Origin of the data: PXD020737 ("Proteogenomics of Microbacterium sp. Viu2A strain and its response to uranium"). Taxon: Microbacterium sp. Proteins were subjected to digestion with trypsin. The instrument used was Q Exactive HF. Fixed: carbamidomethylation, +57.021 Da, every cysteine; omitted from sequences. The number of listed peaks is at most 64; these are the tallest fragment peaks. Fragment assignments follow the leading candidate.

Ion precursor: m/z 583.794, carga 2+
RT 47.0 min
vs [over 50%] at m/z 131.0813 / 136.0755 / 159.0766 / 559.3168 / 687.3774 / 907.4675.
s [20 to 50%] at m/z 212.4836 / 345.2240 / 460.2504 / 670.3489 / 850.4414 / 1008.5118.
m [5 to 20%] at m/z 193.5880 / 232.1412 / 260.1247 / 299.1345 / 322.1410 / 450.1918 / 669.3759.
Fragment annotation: a2 at 131.0813 | immonium Y at 136.0755 | b2 at 159.0766 | y2 at 232.1412 | b3 at 260.1247 | b4-H2O at 299.1345 | int(TGY) at 322.1410 | y3 at 345.2240 | y4 at 460.2504 | y5 at 559.3168 | y6-H2O at 669.3759 | y6-NH3 at 670.3489 | y6 at 687.3774 | y7 at 850.4414 | y8 at 907.4675 | y9 at 1008.5118
Peptide: SATGYQVDLGR (secure)
Modifications: none; Formula: C49H79N15O18; Theoretical neutral mass: 1165.5728 Da; Intensity explained: 95%; Cleavages seen: 8 of 10; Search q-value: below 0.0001; From protein: Diaminopimelate epimerase (dapF, A0ACD4B236); Order taken from the database: S1-A2, G10-R11